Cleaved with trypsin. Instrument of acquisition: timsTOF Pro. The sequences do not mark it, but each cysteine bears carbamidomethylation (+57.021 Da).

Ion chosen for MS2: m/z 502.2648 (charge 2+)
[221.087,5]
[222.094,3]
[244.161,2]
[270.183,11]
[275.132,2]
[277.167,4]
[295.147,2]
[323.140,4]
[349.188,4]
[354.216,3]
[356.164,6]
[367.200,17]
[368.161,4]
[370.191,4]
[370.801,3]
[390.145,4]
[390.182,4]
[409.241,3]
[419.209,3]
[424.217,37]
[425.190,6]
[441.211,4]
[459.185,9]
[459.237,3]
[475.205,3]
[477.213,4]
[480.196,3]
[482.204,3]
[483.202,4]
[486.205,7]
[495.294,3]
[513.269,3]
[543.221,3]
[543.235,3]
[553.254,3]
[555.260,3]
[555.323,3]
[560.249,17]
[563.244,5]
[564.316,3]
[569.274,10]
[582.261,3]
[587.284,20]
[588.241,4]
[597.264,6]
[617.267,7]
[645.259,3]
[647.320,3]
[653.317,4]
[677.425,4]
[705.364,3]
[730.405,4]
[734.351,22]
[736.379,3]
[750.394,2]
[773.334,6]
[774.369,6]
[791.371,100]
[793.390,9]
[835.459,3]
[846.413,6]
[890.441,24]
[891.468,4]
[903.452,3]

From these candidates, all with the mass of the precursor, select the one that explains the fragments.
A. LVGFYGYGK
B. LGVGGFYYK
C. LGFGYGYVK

Answer: A (LVGFYGYGK). For the b and y ions, the match counts are 7 for A, 3 for B and 2 for C.

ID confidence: confident
Annotated peaks:
270.183 b3
349.188 y3-H2O
367.200 y3
368.161 internal-GFY
424.217 y4
587.284 y5
734.351 y6
791.371 y7
890.441 y8